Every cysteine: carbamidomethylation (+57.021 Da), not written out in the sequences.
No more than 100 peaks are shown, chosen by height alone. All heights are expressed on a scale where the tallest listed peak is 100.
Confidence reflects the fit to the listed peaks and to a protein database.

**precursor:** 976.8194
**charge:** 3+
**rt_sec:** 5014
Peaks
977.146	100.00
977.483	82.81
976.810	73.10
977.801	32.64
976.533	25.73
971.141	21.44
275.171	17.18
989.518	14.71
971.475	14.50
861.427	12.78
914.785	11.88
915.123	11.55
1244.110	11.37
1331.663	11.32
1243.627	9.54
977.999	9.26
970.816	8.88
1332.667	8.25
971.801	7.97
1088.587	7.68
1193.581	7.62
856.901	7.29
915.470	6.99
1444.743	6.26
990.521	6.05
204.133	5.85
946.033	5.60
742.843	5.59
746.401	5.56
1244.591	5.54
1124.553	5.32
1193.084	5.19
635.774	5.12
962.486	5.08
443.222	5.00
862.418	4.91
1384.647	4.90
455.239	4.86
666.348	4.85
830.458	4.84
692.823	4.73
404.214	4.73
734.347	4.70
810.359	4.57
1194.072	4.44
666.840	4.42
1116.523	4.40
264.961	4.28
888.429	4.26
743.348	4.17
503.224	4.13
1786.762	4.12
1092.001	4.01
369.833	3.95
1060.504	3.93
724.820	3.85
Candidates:
* ADKQTHETETELTIDQVKDQLTEAGK: 99%
Chemical formula: C122H202N34O49 | Theoretical neutral mass: 2927.4360 Da | Precursor mass error: +0.1 ppm | Matched intensity: 71% | Protein: RNA polymerase sigma factor SigA (sigA, A0ABM5LZD1) | Position in protein: 2-27 | Residues whose order the peaks leave open: A1-Q4, T8-E11, L12-T13, Q20-T22, G25-K26
What each peak is: 204.133 [y2]; 275.171 [y3]; 404.214 [y4]; 443.222 [b4]; 635.774 [b11(2+)]; 666.348 [y12(2+)]; 742.843 [b13(2+)]; 743.348 [b13(2+) isotope]; 746.401 [y7]; 810.359 [b7]; 856.901 [b15(2+)]; 861.427 [y8]; 970.816 [parent-H2O(3+)]; 971.141 [parent-NH3(3+)]; 971.475 [parent-NH3(3+) isotope]; 971.801 [parent-NH3(3+) 2nd isotope]; 976.810 [parent(3+)]; 977.146 [parent(3+) isotope]; 977.483 [parent(3+) 2nd isotope]; 989.518 [y9]; 990.521 [y9 isotope]; 1088.587 [y10]; 1092.001 [b19(2+)]; 1124.553 [y20(2+)]; 1193.084 [y21(2+)]; 1193.581 [y21(2+) isotope]; 1243.627 [y22(2+)]; 1331.663 [y12]; 1332.667 [y12 isotope]; 1444.743 [y13]

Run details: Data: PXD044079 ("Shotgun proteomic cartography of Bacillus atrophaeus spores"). Derived from Bacillus atrophaeus ATCC 9372. Conditions of this sample: strain: ATCC 9372; material: spores; extract: SDS-PAGE single band, trypsin digest. Proteins were cut into peptides with trypsin. Instrument for these spectra: Q Exactive HF.